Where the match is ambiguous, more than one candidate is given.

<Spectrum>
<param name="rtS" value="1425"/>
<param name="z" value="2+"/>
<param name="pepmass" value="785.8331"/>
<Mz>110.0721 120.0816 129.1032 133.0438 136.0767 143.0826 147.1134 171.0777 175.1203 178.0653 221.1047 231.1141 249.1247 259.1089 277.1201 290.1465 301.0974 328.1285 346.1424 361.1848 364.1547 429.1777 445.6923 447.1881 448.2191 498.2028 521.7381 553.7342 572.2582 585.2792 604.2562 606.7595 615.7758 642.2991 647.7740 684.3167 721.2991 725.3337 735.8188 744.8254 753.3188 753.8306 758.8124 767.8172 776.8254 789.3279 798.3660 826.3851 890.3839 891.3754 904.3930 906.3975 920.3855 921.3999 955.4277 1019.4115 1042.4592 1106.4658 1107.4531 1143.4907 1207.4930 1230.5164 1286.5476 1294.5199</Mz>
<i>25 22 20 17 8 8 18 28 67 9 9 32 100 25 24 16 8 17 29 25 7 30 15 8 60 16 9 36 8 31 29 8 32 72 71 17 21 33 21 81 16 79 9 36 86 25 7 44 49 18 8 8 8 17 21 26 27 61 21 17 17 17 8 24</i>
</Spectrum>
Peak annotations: 110.0721 = immonium H; 120.0816 = immonium F; 175.1203 = y1; 249.1247 = a2; 259.1089 = b2-H2O; 277.1201 = b2; 290.1465 = y2; 346.1424 = b3-H2O; 361.1848 = y3; 364.1547 = b3; 445.6923 = y8^2+; 447.1881 = b4-H2O; 448.2191 = y4; 521.7381 = y10-CH4SO^2+; 553.7342 = y10^2+; 572.2582 = y11-CH4SO^2+; 585.2792 = y5; 604.2562 = y11^2+; 615.7758 = y12-CH4SO^2+; 642.2991 = y6; 647.7740 = y12^2+; 721.2991 = y13^2+; 725.3337 = y7-CH4SO; 753.8306 = parent-CH4SO^2+; 776.8254 = parent-H2O^2+; 789.3279 = y7; 826.3851 = y8-CH4SO; 890.3839 = y8; 955.4277 = y9-CH4SO; 1019.4115 = y9; 1042.4592 = y10-CH4SO; 1106.4658 = y10; 1207.4930 = y11; 1294.5199 = y12
Plausible peptides:
#1 EFSTSETM[+15.9949]GHSADR (near certain, 99%)
Theoretical neutral mass: 1569.6366 Da; Precursor mass error: +9.6 ppm; Share of listed intensity explained: 69%; Bonds covered: 13 of 13; Organism: Homo sapiens; Measured neutral mass: 1569.652 Da

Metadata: Sample species: Homo sapiens. Sample details: method: Q Exactive, LC-MS/MS. Spectra were acquired by HCD fragmentation.